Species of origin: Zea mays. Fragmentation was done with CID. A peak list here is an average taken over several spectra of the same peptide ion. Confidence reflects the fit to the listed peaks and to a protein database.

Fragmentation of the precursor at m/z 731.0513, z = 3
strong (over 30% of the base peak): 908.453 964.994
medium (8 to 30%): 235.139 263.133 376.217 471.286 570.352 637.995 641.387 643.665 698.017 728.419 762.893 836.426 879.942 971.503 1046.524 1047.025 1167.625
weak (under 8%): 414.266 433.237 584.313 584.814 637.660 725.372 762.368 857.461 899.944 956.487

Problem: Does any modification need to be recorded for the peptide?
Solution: No, none.

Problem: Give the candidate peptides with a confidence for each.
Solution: VYIGSFNDKPVNESAVGPLGK, confident, 99%

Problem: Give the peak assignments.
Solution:
m/z 414.266: y4
m/z 471.286: y5
m/z 570.352: y6
m/z 641.387: y7
m/z 728.419: y8
m/z 857.461: y9
m/z 971.503: y10
m/z 1167.625: y12
m/z 584.313: y12(2+)
m/z 762.893: y15(2+)
m/z 836.426: y16(2+)
m/z 879.942: y17(2+)
m/z 908.453: y18(2+)
m/z 964.994: y19(2+)
m/z 643.665: y19(3+)
m/z 1046.524: y20(2+)
m/z 698.017: y20(3+)
m/z 263.133: b2
m/z 376.217: b3
m/z 433.237: b4
m/z 899.944: y18-NH3(2+)
m/z 956.487: y19-NH3(2+)
m/z 235.139: a2
m/z 725.372: prec-NH3(3+)
m/z 584.814: y12(2+) iso1
m/z 1047.025: y20(2+) iso1